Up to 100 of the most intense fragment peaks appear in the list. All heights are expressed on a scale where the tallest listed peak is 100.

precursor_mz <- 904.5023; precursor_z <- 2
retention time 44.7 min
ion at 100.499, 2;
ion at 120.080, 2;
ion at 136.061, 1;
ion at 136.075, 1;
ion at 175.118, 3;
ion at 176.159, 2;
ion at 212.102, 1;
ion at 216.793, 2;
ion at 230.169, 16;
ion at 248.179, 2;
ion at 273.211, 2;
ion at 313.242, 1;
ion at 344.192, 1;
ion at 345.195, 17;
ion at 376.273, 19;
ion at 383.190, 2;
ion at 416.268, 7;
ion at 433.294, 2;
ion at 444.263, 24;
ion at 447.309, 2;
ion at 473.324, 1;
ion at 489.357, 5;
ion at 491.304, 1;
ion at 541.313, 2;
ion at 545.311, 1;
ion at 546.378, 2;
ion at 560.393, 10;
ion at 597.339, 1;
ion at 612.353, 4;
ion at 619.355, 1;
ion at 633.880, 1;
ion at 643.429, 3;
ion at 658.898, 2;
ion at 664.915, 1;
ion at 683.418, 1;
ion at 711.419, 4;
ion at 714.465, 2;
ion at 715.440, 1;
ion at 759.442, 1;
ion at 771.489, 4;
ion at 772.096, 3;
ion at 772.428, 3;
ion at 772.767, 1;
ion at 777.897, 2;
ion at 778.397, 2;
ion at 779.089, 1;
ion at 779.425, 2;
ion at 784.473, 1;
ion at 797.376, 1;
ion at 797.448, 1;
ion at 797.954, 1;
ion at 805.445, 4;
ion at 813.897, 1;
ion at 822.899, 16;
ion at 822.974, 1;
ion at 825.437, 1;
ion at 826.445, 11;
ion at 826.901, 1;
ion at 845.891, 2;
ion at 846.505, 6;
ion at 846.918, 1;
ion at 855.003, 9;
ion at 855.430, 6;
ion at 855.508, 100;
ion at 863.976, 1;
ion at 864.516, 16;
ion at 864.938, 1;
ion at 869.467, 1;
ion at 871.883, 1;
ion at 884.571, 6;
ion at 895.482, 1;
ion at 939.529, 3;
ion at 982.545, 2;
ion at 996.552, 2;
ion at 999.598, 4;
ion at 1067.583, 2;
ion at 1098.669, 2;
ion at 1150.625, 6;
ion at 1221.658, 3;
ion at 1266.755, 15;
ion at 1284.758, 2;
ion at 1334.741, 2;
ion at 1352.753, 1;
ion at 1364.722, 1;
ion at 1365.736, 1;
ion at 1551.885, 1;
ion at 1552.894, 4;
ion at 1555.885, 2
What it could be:
1. (tmt)-DVPAVDLGAT(ph)AIK(tmt) - very strong, 99%
Mass error: +0.1 ppm
Cleavages seen: 12 of 12
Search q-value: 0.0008
Organism: Clostridium acetobutylicum
Precursor neutral mass: 1806.990 Da
Assigned peaks:
376.273: y1
489.357: y2
560.393: y3
869.467: y6
982.545: y7
1364.722: y11
345.195: b1
444.263: b2
541.313: b3
612.353: b4
711.419: b5
826.445: b6
939.529: b7
996.552: b8
1067.583: b9
643.429: y4-H3PO4
714.465: y5-H3PO4
771.489: y6-H3PO4
884.571: y7-H3PO4
999.598: y8-H3PO4
1098.669: y9-H3PO4
1266.755: y11-H3PO4
633.880: y11-H3PO4++
683.418: y12-H3PO4++
1150.625: b10-H3PO4
1221.658: b11-H3PO4
1334.741: b12-H3PO4
416.268: a2
855.508: prec-H3PO4++
895.482: prec-H2O++
383.190: internal-PAVD
230.169: cleaved tag
1365.736: y11 isotope

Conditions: Source species: Clostridium acetobutylicum. Recorded for this sample: medium: P2 fermentation medium. Proteins were cut into peptides with trypsin. MS instrument: Q Exactive | fragmentation: HCD.